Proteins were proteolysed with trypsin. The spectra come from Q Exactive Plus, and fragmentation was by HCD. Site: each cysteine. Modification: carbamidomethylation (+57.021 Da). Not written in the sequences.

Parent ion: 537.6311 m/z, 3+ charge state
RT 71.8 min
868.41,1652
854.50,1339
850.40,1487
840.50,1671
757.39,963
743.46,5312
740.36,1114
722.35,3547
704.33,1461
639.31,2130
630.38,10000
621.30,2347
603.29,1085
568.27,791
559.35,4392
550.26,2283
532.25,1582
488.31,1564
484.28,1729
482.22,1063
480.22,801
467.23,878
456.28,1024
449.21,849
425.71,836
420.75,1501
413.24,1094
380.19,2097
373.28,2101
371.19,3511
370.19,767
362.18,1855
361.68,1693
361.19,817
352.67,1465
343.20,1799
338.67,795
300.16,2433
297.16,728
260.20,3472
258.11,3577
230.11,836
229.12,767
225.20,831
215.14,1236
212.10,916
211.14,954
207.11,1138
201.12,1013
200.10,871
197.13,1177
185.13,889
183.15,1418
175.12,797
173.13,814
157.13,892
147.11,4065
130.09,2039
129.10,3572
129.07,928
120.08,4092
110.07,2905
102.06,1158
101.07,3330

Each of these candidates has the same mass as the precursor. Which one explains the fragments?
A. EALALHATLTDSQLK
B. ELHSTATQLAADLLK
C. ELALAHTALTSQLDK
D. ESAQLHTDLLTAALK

Select B (ELHSTATQLAADLLK). The b and y ion matches total 2 for A, 13 for B, 1 for C and 2 for D.

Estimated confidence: 99%
Fragment assignments:
* 101.07 = immonium Q
* 102.06 = a1
* 110.07 = immonium H
* 129.10 = y1-H2O
* 130.09 = y1-NH3
* 147.11 = y1
* 157.13 = internal LA-CO
* 185.13 = internal LA
* 201.12 = internal DL-CO
* 212.10 = internal TQ-H2O
* 215.14 = a2
* 229.12 = internal DL
* 230.11 = internal TQ
* 258.11 = internal AAD
* 260.20 = y2
* 300.16 = internal ADL
* 343.20 = internal TQL
* 361.68 = b7-H2O++
* 362.18 = b3-H2O
* 371.19 = internal LAAD
* 373.28 = y3
* 380.19 = b3
* 413.24 = internal ADLL
* 425.71 = b8-H2O++
* 449.21 = b4-H2O
* 467.23 = b4
* 488.31 = y4
* 550.26 = b5-H2O
* 559.35 = y5
* 568.27 = b5
* 621.30 = b6-H2O
* 630.38 = y6
* 639.31 = b6
* 722.35 = b7-H2O
* 740.36 = b7
* 743.46 = y7
* 850.40 = b8-H2O
* 854.50 = y8-NH3
* 868.41 = b8